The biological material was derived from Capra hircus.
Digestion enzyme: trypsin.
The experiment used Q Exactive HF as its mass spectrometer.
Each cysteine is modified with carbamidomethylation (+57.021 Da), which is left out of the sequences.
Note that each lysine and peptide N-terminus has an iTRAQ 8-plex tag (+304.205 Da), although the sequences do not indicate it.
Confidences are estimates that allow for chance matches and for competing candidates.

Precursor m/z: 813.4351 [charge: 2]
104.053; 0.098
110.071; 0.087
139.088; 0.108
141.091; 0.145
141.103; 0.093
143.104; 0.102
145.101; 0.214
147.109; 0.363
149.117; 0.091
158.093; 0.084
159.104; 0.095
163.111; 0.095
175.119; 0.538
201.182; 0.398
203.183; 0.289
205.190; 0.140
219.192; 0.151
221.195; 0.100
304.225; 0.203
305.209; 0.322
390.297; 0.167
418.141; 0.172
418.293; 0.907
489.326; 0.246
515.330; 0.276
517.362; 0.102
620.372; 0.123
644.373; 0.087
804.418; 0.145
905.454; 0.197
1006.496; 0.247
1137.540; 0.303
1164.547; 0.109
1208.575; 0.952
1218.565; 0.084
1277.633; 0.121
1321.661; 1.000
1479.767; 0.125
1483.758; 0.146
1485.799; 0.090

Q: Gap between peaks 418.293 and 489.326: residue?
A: The residue matching the gap of 71.033 is alanine (A), residue mass 71.037.

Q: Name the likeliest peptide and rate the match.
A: IAMTTCEQIVR
Match probability: 99%

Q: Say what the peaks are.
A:
y1: 175.119
y4: 515.330
y5: 644.373
y7: 905.454
y8: 1006.496
y9: 1137.540
y10: 1208.575
b1: 418.293
b2: 489.326
b3: 620.372
y1-NH3: 158.093
a1: 390.297
int. CEQ: 418.141
imm(M): 104.053

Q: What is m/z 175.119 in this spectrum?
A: What appears at m/z 175.119 is y1, namely the last residue (R), charge 1+.

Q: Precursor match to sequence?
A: m/z calculated: 813.4365. Resulting error: -1.7 ppm.

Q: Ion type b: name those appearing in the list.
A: b1, b2 and b3.